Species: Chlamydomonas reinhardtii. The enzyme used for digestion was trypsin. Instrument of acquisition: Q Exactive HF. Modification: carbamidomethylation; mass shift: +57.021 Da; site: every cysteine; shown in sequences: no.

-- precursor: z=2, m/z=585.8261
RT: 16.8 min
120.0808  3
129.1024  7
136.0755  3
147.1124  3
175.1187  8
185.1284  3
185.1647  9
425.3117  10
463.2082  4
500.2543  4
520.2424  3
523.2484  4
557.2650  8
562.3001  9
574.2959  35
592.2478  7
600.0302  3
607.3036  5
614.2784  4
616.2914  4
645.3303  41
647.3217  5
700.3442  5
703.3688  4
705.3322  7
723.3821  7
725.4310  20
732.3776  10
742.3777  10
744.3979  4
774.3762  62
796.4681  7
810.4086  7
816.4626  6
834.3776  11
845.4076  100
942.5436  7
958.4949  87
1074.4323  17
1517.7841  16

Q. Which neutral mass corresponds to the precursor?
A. 1169.638 Da; that is (m/z − 1.00728) times 2.

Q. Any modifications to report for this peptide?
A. No modification to report.

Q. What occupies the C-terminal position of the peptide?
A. R, that is, arginine.

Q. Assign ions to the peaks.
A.
175.1187  y1
185.1284  int LA
185.1647  a2
557.2650  y5-NH3
574.2959  y5
645.3303  y6
774.3762  y7
845.4076  y8
958.4949  y9

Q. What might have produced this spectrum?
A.
1. VLLAEAPNTSR | 99%

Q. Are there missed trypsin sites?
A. None were missed.

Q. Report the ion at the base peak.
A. m/z 845.4076 is y8: the last 8 residues (AEAPNTSR), charge 1+.

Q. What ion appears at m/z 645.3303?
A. Identity of m/z 645.3303: y6 - the last 6 residues (APNTSR), charge 1+.